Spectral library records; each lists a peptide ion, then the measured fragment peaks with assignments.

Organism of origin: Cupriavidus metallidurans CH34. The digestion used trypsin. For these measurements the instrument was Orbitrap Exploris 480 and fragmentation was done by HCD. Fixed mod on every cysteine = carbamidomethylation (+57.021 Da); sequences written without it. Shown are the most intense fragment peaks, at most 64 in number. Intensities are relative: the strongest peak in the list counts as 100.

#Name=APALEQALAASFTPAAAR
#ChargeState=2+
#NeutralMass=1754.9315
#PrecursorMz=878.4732
m/z | abundance | Annotation
---: | ---: | ---:
159.091 | 9 | 
169.097 | 13 | b2
169.134 | 11 | 
171.076 | 5 | 
173.129 | 7 | 
175.088 | 8 | 
175.119 | 25 | y1
197.128 | 9 | 
201.124 | 8 | 
216.098 | 21 | 
230.078 | 8 | 
235.108 | 11 | 
240.134 | 15 | b3
261.124 | 5 | 
263.103 | 6 | 
282.181 | 6 | internal-PAL
288.203 | 8 | 
313.114 | 6 | 
314.097 | 9 | 
320.125 | 6 | 
325.224 | 6 | a4
331.124 | 41 | 
353.219 | 5 | b4
360.191 | 5 | 
411.222 | 6 | internal-PALE
433.169 | 8 | 
435.152 | 6 | 
459.224 | 6 | 
485.283 | 9 | y5
604.352 | 8 | 
605.340 | 4 | 
610.318 | 6 | b6
630.366 | 5 | 
647.387 | 100 | 
681.357 | 6 | b7
719.368 | 8 | 
733.396 | 4 | y7
762.413 | 5 | 
763.414 | 6 | 
769.853 | 5 | 
789.367 | 7 | 
791.368 | 4 | 
820.428 | 14 | y8
832.445 | 7 | 
891.470 | 16 | y9
909.483 | 9 | 
910.481 | 9 | 
962.502 | 23 | y10
1018.524 | 9 | 
1019.534 | 11 | 
1075.588 | 20 | y11
1105.602 | 44 | 
1106.606 | 75 | 
1146.620 | 16 | y12
1182.592 | 4 | 
1221.637 | 5 | 
1239.627 | 6 | 
1274.676 | 13 | y13
1275.695 | 9 | 
1278.654 | 16 | 
1354.634 | 8 | 
1403.730 | 11 | y14
1425.729 | 6 | 
1588.840 | 4 | 
$$$$
P(correct): 0.99